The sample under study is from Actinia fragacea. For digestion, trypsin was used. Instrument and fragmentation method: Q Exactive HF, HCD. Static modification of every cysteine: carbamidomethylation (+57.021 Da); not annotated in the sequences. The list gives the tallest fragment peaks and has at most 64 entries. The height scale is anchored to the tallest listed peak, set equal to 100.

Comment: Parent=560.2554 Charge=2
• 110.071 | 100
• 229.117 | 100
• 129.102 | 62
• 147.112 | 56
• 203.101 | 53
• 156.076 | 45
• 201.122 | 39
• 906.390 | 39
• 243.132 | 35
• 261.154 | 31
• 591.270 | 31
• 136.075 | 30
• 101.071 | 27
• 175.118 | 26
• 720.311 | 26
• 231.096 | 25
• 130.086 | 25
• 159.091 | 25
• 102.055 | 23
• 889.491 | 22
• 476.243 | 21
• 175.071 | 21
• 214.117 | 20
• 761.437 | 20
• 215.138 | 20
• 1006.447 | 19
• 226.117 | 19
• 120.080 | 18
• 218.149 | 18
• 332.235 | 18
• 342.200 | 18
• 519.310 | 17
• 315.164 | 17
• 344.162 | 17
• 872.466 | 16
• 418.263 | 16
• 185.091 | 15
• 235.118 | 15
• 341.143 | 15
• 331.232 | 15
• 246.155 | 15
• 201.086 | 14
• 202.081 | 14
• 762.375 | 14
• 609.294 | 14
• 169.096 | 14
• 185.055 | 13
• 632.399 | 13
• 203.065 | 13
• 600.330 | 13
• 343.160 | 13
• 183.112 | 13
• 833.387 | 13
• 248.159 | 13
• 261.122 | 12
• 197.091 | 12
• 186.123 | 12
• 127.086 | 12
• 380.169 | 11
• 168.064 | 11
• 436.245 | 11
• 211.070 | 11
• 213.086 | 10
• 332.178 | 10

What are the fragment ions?
y1 175.118
y2 246.155
y4 476.243
y5 591.270
y6 720.311
y7 906.390
b2 214.117
b2-NH3 197.091
a2 186.123
imm E 102.055
imm W 159.091

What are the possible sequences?
1. VNWEDTEAR (99%)

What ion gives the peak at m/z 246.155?
m/z 246.155 corresponds to y2, i.e. the last 2 residues (AR), charge 1+.